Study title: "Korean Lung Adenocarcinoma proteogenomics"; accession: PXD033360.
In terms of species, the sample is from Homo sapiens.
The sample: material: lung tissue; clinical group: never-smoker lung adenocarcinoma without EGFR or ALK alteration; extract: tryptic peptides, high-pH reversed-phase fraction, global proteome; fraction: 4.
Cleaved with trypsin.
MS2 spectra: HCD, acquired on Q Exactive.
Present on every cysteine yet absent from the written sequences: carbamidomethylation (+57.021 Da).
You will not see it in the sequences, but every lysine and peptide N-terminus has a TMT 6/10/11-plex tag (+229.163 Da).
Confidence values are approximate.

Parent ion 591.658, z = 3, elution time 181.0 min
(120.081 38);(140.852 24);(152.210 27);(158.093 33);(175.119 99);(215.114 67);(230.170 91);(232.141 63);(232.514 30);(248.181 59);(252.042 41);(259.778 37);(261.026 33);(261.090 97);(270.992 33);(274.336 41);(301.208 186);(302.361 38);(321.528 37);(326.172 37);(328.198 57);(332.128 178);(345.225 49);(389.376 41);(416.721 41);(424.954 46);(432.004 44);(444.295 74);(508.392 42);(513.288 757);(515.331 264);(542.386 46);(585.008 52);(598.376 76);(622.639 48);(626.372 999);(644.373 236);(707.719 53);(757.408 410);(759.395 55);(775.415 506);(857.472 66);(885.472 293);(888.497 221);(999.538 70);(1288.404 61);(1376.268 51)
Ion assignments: y1+ +R 175.119 | y2+ +G 232.141 | y3+ +L 345.225 | y4+ +V 444.295 | y5+ +A 515.331 | y6+ +E 644.373 | y7+ +M 775.415 | y8+ +I 888.497 | b1+ +A 301.208 | b3+ +PD 513.288 | b4+ +L 626.372 | b5+ +M 757.408 | b6+ +Q 885.472 | y1-NH3+ 158.093 | y2-NH3+ 215.114 | y3-NH3+ 328.198 | y9-NH3+ 999.538 | a4+ 598.376 | a6+ 857.472 | int ME 261.090 | int PDL 326.172 | int MEA 332.128 | whole tag 230.170
Potential peptides:
- APDLMQIMEAVLGR (prob. 0.99)
Share of listed intensity explained: 83% | Bonds covered: 12 of 13 | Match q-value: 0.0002 | Precursor neutral mass: 1771.952 Da